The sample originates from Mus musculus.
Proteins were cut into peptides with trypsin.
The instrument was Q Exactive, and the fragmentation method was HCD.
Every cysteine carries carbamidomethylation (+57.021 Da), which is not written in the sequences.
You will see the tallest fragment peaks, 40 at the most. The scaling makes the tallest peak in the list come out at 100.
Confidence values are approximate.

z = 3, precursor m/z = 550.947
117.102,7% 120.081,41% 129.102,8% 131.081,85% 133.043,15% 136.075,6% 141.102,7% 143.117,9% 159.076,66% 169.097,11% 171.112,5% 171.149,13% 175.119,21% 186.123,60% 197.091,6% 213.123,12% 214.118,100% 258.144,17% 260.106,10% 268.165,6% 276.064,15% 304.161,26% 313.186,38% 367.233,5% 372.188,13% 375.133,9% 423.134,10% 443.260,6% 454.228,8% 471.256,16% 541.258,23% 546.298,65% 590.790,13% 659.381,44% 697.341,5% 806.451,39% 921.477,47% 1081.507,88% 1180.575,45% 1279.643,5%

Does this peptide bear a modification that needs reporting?
Yes, this peptide has a diglycine remnant of ubiquitin on K11.

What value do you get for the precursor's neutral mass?
1649.819 Da, obtained as 3 × (m/z − 1.00728).

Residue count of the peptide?
Peptide length = 13 residues.

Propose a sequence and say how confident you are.
SAVNVVCDFLK(gg)ER
Reliability: 99%
Alternative assignments: n/a

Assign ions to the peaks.
120.081	imm(F)
131.081	a2
133.043	imm(C(cam))
143.117	AV-CO internal
159.076	b2
171.112	AV internal
175.119	y1
186.123	VN-CO internal
214.118	VN internal
258.144	b3
260.106	VC internal
276.064	CD internal
304.161	y2
313.186	VNV internal
372.188	b4
375.133	VCD internal
423.134	CDF internal
443.260	a5
454.228	b5-NH3
471.256	b5
541.258	y7^2
546.298	y3
590.790	y8^2
659.381	y4
697.341	y10^2
806.451	y5
921.477	y6
1081.507	y7
1180.575	y8
1279.643	y9

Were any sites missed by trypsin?
Zero missed sites.

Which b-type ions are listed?
b2, b3, b4 and b5.

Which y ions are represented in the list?
y1, y2, y3, y4, y5, y6, y7, y8, y9 and y10.

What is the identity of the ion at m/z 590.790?
You are looking at y8^2 at m/z 590.790, which corresponds to the last 8 residues (VCDFLKER), charge 2+.